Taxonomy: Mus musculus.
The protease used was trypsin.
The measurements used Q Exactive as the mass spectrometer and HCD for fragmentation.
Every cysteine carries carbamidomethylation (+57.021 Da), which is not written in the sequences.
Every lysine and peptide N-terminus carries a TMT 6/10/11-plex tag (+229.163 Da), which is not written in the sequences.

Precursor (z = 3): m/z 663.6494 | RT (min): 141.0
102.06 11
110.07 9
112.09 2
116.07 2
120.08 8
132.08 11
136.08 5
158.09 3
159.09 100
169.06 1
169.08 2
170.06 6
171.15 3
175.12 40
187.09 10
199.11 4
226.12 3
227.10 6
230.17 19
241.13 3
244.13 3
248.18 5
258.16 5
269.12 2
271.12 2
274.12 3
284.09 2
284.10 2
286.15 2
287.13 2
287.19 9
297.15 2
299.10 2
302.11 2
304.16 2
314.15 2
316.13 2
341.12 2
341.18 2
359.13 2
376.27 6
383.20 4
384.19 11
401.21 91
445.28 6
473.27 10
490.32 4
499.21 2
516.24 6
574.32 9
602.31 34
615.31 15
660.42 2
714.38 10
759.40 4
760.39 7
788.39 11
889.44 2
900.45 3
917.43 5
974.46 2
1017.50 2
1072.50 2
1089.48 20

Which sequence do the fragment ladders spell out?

With m/z 663.6494 and charge 3+, the precursor has a neutral mass of 1987.926 Da.

With water plus a proton (19.018) as the starting point, the y ladder from the C-terminus reads:
y1 175.12: +156.10 = R
y2 304.16: +129.04 = E
y3 401.21: +97.05 = P
y4 516.24: +115.03 = D
y5 615.31: +99.07 = V
y6 714.38: +99.07 = V
y7 900.45: +186.07 = W
y9 1072.50: +172.05 = a mass that would fit D + G
MH+ - last y ion: 916.43 = a gap that this step does not resolve

b ladder, starting at 1.007 for a proton, read from the N-terminus:
b1 287.19: +286.18 = G with the terminal +229.16
b2 473.27: +186.08 = W
b3 602.31: +129.04 = E
b4 788.39: +186.08 = W
b5 917.43: +129.04 = E
b6 974.46: +57.03 = G
b7 1089.48: +115.02 = D

matched_peptide = GWEWEGDWVVDPER; calculated_mass = 1987.927 Da.

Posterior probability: 99%
Peak labels: 175.12 (y1), 304.16 (y2), 401.21 (y3), 516.24 (y4), 615.31 (y5), 714.38 (y6), 900.45 (y7), 1072.50 (y9), 287.19 (b1), 473.27 (b2), 602.31 (b3), 788.39 (b4), 917.43 (b5), 974.46 (b6), 1089.48 (b7), 158.09 (y1-17), 286.15 (y2-18), 287.13 (y2-17), 383.20 (y3-18), 384.19 (y3-17), 499.21 (y4-17), 445.28 (a2), 574.32 (a3), 760.39 (a4), 889.44 (a5), 199.11 (PE-28 internal), 227.10 (PE internal), 274.12 (DW-28 internal), 302.11 (DW internal), 316.13 (WE internal), 359.13 (GDW internal), 102.06 (Imm-E), 112.09 (Imm-R-17), 159.09 (Imm-W), 230.17 (tag ion)